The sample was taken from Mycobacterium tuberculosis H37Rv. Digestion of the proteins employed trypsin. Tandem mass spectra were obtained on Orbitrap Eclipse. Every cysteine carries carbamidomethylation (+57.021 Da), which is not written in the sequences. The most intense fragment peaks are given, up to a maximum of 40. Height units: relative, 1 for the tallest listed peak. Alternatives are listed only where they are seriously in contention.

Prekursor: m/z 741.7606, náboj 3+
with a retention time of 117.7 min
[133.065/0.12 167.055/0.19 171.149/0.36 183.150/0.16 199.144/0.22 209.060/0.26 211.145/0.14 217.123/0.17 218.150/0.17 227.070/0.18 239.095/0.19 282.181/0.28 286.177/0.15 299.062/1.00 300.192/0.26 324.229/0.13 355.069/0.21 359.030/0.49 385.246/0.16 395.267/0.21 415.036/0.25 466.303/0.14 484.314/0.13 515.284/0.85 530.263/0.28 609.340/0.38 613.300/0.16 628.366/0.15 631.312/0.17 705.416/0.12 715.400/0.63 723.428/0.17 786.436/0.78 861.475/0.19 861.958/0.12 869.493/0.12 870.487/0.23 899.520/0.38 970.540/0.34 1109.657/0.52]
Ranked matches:
#1 VVTIAPGLFDTPLLASLPAEAK (prob. 90%)
Mods: none; Elemental formula: C104H171N23O30; Theoretical neutral mass: 2222.2562 Da; Explained intensity: 60%; Source protein: Uncharacterized oxidoreductase Rv1144 (Rv1144, P9WGQ7); Residues: 181-202; Precursor neutral mass: 2222.260 Da; Order not shown by the fragments: I4-A5, P6-T11, P12-L13, P18-E20, A21-K22
Assignments: 515.284 y5; 786.436 y8; 715.400 y7; 1109.657 y11; 899.520 y9; 171.149 a2; 282.181 b3-H2O; 530.263 internal PGLFD; 300.192 b3; 870.487 y17++; 199.144 b2; 395.267 b4-H2O; 861.475 y17-H2O++; 218.150 y2; 631.312 internal PGLFDT; 385.246 internal VTIA; 183.150 internal PL-CO; 628.366 y6; 286.177 internal TIA; 211.145 internal PL; 466.303 b5-H2O; 484.314 b5; 324.229 internal PLL